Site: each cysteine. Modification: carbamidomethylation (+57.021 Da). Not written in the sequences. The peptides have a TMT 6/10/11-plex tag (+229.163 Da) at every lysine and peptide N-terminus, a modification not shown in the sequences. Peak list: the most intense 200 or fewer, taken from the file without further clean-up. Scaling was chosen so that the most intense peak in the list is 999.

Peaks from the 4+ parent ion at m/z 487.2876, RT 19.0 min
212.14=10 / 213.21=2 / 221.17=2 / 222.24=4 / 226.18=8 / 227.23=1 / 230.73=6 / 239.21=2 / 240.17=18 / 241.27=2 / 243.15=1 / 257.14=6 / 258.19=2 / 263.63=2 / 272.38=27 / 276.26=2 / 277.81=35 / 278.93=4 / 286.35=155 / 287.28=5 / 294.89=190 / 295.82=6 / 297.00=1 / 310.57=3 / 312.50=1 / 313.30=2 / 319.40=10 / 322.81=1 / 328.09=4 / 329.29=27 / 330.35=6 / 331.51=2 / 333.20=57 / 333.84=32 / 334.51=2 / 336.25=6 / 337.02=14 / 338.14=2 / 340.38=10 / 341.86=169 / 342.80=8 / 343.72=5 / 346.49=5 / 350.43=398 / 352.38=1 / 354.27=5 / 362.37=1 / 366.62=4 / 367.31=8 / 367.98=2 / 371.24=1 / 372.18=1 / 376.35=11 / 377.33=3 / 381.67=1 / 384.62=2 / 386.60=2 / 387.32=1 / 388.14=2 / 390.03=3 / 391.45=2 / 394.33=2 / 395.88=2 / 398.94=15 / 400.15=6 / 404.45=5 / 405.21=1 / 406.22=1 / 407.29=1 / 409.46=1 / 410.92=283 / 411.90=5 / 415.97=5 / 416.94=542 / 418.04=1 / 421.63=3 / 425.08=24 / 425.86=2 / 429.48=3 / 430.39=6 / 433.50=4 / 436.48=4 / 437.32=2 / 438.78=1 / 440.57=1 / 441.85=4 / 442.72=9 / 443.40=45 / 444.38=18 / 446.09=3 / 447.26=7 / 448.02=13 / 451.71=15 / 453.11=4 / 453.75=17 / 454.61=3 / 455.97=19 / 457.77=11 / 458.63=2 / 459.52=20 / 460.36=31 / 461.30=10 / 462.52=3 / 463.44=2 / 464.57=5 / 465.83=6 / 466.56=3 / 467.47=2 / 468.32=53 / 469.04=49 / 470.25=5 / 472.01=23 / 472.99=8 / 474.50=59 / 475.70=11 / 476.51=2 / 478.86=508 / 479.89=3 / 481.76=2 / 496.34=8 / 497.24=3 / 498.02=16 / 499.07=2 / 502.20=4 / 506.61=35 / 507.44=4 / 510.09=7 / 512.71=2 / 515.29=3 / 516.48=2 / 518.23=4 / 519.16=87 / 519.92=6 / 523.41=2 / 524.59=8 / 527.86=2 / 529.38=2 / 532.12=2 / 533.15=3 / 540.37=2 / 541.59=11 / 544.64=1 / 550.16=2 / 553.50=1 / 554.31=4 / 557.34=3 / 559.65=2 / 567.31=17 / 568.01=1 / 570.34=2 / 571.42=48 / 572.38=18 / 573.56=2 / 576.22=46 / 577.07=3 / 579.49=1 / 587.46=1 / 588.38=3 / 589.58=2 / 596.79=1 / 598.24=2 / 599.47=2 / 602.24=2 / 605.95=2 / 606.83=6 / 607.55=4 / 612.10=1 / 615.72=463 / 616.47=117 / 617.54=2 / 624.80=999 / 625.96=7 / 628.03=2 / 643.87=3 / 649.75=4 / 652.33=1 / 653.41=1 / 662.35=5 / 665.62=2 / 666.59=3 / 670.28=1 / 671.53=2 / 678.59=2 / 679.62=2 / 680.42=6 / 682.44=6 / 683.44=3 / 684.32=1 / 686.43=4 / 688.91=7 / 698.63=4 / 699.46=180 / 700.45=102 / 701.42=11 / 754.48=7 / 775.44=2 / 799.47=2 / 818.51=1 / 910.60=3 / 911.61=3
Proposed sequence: VNQQPNTSDKK
Conf.: confident
Alternatives: none
Precursor mass error: +0.6 ppm; Intensity explained: 50%; From protein: Ubiquitin carboxyl-terminal hydrolase 14 (USP14, P54578); Residues: 382-392; Species: Homo sapiens; Observed mass: 1945.121 Da; Order taken from the database: S8-K11
Fragment ions:
| m/z | ion |
|---|---|
| 468.32 | y4 2+ |
| 519.16 | y5 2+ +T |
| 576.22 | y6 2+ +N |
| 624.80 | y7 2+ +P |
| 416.94 | y7 3+ |
| 329.29 | b1 +V |
| 443.40 | b2 +N |
| 571.42 | b3 +Q |
| 286.35 | b3 2+ |
| 699.46 | b4 +Q |
| 350.43 | b4 2+ |
| 506.61 | b7 2+ +PNT |
| 444.38 | b2 M+1 |
| 572.38 | b3 M+1 |
| 700.45 | b4 M+1 |

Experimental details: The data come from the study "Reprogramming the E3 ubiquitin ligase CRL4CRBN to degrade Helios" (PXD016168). The material is from Homo sapiens. Conditions of this sample: run type: fraction series; strain: Jurkat; material: cells; health: T-cell acute lymphoblastic leukemia cell line; time: 4 hours; tmt channels: vehicle (DMSO) x3, ALV1 1 µM, ALV2 1 µM; fraction: 15. Proteins were subjected to digestion with trypsin. MS instrument: Orbitrap Fusion Lumos | fragmentation: CID. The fragment scans are low resolution (about ±0.5 m/z).